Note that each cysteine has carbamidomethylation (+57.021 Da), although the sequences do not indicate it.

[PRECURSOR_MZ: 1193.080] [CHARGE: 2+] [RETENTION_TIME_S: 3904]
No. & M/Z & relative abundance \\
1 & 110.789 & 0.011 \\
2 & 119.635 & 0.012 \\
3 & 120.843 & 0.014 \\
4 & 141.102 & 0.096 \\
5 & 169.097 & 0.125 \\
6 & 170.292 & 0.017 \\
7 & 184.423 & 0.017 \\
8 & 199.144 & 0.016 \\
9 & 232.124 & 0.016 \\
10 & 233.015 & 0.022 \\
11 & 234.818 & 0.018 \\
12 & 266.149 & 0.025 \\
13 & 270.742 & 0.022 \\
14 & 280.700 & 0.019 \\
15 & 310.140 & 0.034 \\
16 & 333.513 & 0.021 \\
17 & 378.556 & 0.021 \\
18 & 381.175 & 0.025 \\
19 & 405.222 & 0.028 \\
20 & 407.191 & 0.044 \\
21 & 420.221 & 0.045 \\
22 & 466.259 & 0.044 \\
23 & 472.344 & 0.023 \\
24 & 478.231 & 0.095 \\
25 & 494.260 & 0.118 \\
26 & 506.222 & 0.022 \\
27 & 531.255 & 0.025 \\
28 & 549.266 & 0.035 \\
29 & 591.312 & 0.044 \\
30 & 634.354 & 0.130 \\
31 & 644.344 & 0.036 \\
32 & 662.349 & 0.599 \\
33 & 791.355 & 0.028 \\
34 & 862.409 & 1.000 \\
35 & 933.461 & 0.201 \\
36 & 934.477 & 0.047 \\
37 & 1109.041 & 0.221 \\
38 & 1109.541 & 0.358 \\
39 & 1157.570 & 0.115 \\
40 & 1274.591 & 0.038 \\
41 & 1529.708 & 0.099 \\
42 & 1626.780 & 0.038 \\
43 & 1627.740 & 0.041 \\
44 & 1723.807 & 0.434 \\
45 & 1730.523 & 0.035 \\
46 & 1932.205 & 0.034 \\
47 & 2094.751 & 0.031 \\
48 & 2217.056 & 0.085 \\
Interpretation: APPPDALPPGPTPEDSPSLETGSR
Confidence: 99%
Modifications: none | Molecular formula: C103H161N27O38 | Bond coverage: 12 of 23 | Protein match: Golgi reassembly-stacking protein 1 (GORASP1, Q9BQQ3) | Location: 226-249 | Taxon: Homo sapiens
Fragment annotation: a2 at 141.10, b2 at 169.10, b3 at 266.15, PPD internal at 310.14, PPDA internal at 381.18, PPPD internal at 407.19, y4 at 420.22, b5 at 478.23, PPDAL internal at 494.26, b6-H2O at 531.26, b6 at 549.27, PPPDAL internal at 591.31, a7 at 634.35, b7-H2O at 644.34, b7 at 662.35, y17 2+ at 862.41, y9 at 933.46, y22 2+ at 1109.04, y22 2+ 13C at 1109.54, y23 2+ at 1157.57, y12 at 1274.59, y15 at 1529.71, y16 at 1626.78, b18 at 1723.81, y22 at 2217.06

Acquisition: The specimen is from Homo sapiens. Precursors were fragmented using HCD.